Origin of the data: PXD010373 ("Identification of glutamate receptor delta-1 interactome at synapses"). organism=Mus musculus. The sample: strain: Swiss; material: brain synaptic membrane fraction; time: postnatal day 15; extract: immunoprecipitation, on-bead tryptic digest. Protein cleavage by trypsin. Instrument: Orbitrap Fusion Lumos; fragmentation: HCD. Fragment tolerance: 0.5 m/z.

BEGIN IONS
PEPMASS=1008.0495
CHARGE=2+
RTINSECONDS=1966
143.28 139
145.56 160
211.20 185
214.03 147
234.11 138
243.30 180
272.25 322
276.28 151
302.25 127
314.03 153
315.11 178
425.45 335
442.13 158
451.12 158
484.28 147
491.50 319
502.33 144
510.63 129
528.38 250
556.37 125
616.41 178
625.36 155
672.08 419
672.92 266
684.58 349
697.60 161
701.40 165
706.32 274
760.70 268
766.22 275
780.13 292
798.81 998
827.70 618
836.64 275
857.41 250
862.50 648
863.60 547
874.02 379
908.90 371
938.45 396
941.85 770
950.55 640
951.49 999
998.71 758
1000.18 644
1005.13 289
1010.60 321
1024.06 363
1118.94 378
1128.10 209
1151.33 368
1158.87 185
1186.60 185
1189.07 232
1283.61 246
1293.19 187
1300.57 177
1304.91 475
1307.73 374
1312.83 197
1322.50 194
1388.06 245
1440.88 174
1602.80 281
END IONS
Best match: VNAQIGKEEPSFVNINKK
How sure: 90%
PTMs: none | Elemental formula: C89H147N25O28 | Theoretical neutral mass: 2014.0847 Da | Error: -0.1 ppm | Share of listed intensity explained: 21% | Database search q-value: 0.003 | Source protein: Erythrocyte membrane protein band 4.1 like 4b (Epb41l4b, A2ALK6) | Organism: Mus musculus | Measured neutral mass: 2014.084 Da
Fragment annotation: b2 214.03 | y4-H2O 484.28 | y4 502.33 | y5 616.41 | y7 862.50 | b9-H2O 951.49 | precursor-H2O²⁺ 998.71 | b12-NH3 1283.61 | b12 1300.57 | y11 1304.91 | y14 1602.80